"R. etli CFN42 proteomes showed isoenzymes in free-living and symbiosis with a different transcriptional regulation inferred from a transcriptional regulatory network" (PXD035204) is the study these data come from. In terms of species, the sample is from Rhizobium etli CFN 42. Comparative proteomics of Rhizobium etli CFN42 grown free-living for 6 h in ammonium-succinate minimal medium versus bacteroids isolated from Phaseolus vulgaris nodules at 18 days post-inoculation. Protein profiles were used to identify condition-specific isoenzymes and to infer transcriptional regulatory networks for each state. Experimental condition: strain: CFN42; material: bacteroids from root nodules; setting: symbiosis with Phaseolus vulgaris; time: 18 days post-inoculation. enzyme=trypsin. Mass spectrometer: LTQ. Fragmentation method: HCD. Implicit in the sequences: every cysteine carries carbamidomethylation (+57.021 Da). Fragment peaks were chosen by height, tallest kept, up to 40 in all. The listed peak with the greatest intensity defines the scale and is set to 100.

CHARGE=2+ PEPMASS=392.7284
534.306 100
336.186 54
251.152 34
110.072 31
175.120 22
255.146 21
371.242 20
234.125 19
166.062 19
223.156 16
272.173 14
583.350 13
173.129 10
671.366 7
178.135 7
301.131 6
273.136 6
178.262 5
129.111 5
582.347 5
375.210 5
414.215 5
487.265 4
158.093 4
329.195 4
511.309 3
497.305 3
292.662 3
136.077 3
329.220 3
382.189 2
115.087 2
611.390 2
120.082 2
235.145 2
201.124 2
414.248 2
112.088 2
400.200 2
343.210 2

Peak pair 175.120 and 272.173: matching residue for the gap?
The residue matching the gap of 97.053 is proline (P), residue mass 97.053.

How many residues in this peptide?
Residues: 7.

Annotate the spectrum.
175.12 -> y1; 255.15 -> y2-NH3; 371.24 -> y3; 272.17 -> y2; 414.22 -> b4; 158.09 -> y1-NH3; 329.20 -> a3; 112.09 -> R-NH3 immonium

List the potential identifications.
AVWGVPR
Estimated confidence: 85%

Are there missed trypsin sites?
No missed cleavages.

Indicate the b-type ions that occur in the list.
b4.